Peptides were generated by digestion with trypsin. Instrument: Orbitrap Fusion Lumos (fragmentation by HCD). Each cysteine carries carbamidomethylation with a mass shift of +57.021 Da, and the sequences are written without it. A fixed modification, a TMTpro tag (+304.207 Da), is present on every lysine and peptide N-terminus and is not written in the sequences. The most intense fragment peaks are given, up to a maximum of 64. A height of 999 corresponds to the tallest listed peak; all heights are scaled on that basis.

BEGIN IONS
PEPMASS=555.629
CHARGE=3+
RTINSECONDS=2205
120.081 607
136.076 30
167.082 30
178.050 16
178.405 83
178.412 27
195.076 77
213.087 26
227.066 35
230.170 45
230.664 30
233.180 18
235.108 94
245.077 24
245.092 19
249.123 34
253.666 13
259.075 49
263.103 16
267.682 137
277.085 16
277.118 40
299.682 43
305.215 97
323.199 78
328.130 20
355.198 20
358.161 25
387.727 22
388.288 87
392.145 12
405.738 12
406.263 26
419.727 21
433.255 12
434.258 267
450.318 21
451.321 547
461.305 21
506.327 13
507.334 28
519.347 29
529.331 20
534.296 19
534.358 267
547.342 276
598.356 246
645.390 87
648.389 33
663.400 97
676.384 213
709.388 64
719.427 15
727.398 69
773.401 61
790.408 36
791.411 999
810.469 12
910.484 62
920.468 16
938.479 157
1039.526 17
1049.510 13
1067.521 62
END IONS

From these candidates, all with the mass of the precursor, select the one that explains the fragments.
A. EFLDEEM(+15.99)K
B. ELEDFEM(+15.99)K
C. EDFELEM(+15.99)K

Answer: B, ELEDFEM(+15.99)K. Matched b and y ions: 7 for A, 10 for B and 7 for C.

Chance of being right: 99%
Peak identities: [(120.081, "imm. F"), (227.066, "int(ED-H2O)"), (235.108, "int(DF-CO)"), (245.077, "int(ED)"), (249.123, "int(FE-CO)"), (259.075, "int(EM(+15.99)-H2O)"), (263.103, "int(DF)"), (267.682, "y2-CH4SO 2+"), (277.085, "int(EM(+15.99))"), (277.118, "int(FE)"), (299.682, "y2 2+"), (305.215, "intact tag"), (355.198, "y3-H2O 2+"), (358.161, "int(LED)"), (392.145, "int(EDF)"), (406.263, "a1"), (434.258, "b1"), (451.321, "y1"), (519.347, "a2"), (529.331, "b2-H2O"), (534.296, "p-CH4SO 3+"), (534.358, "y2-CH4SO"), (547.342, "b2"), (598.356, "y2"), (648.389, "a3"), (663.400, "y3-CH4SO"), (676.384, "b3"), (709.388, "y3-H2O"), (727.398, "y3"), (773.401, "b4-H2O"), (791.411, "b4"), (810.469, "y4-CH4SO"), (910.484, "a5"), (920.468, "b5-H2O"), (938.479, "b5"), (1039.526, "a6"), (1049.510, "b6-H2O"), (1067.521, "b6")]